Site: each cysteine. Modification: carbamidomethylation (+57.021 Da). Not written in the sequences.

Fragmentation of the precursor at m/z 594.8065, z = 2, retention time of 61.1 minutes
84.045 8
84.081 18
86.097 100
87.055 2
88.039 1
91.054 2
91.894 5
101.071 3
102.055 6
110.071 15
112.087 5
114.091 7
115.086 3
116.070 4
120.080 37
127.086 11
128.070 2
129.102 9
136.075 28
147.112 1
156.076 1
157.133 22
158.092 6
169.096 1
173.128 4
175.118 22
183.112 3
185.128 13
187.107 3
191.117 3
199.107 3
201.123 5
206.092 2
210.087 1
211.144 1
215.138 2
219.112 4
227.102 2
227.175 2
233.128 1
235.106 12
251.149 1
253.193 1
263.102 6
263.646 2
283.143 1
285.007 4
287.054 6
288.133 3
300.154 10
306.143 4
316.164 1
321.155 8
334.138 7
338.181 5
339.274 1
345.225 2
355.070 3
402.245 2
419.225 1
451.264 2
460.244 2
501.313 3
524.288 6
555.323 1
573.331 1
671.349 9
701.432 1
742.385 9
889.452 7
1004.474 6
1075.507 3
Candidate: LADFAFSVYR [near certain, 99%]
Chemical formula: C57H81N13O15
Mass error: +0.8 ppm
Bonds covered: 7 of 9
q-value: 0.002
Organism: Vicugna pacos
Measured neutral mass: 1187.598 Da
Specificity: one end was not made by the enzyme
Residues the ladder does not order: F6-V8
Annotated peaks: [(86.097, "immonium L/I"), (120.080, "immonium F"), (136.075, "immonium Y"), (175.118, "y1+"), (157.133, "a2+"), (185.128, "b2+"), (235.106, "int. FS"), (300.154, "b3+"), (742.385, "y6+"), (671.349, "y5+"), (321.155, "y2-NH3+"), (334.138, "int. ADF"), (889.452, "y7+"), (1004.474, "y8+"), (263.102, "int. DF"), (158.092, "y1-NH3+"), (338.181, "y2+"), (112.087, "immonium R-NH3"), (306.143, "int. AFS"), (219.112, "int. FA"), (288.133, "int. AFS-H2O"), (191.117, "int. FA-CO"), (187.107, "int. SV"), (1075.507, "y9+"), (88.039, "immonium D"), (169.096, "int. SV-H2O")]

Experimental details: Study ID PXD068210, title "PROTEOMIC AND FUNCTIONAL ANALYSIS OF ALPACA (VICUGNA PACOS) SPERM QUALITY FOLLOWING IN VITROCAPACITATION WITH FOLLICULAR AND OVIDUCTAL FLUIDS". The analysed material came from Vicugna pacos. Fluids centrifuged and filtered; 20 µg protein run into 10% SDS-PAGE, Coomassie stained, lane excised, reduced, alkylated, trypsin in-gel digested, Zip-Tip C18 desalted; nanoLC (EASY-nLC 1000) on Q Exactive, data-dependent MS/MS. Sample conditions: material: follicular fluid; time: preovulatory (7-9 mm follicles). The enzyme used for digestion was trypsin. Instrument: Q Exactive; fragmentation: HCD.